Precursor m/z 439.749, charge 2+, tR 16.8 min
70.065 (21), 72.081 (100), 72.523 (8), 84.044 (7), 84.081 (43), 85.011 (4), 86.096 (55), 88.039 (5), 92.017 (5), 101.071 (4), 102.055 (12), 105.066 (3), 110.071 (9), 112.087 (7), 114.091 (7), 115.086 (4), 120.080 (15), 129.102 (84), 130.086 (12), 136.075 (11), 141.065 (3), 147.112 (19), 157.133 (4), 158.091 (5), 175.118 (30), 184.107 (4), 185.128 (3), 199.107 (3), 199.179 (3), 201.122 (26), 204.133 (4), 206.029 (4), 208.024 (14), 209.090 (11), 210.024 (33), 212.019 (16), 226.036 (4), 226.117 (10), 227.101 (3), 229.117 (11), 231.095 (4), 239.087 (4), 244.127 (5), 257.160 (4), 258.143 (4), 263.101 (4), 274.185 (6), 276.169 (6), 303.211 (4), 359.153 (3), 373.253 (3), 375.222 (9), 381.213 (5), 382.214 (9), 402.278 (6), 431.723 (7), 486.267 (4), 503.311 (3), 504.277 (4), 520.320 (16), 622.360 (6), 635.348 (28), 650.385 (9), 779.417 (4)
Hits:
1. VEFKVEK 0.98
PTMs: none | Molecular formula: C41H67N9O12 | Calculated mass: 877.4909 Da | Share of listed intensity explained: 48% | Bonds covered: 5 of 6 | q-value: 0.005 | Species: Nitrospira moscoviensis | Order not fixed by the main ion series: V5-E6
Annotated peaks:
- V immonium, 72.081
- E-H2O immonium, 84.044
- K-NH3 immonium, 84.081
- E immonium, 102.055
- F immonium, 120.080
- y1-H2O, 129.102
- y1-NH3, 130.086
- y1, 147.112
- a2, 201.122
- b2, 229.117
- b4-NH3++, 244.127
- y2-H2O, 258.143
- y3, 375.222
- y6-H2O++, 381.213
- b4-H2O, 486.267
- y4, 503.311
- b4, 504.277
- y5, 650.385
- y6, 779.417

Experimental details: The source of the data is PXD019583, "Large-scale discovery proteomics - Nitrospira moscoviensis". The origin of the sample is Nitrospira moscoviensis. Sample details: run type: fraction series; strain: M-1; genome: NZ_CP011801.1; material: cells; medium: NOB mineral salts medium with nitrite; setting: membrane bioreactor, steady state; extract: soluble protein fraction, high pH reversed-phase fractionated; fraction: high pH fraction 2. The protease here was trypsin. MS used: Q Exactive.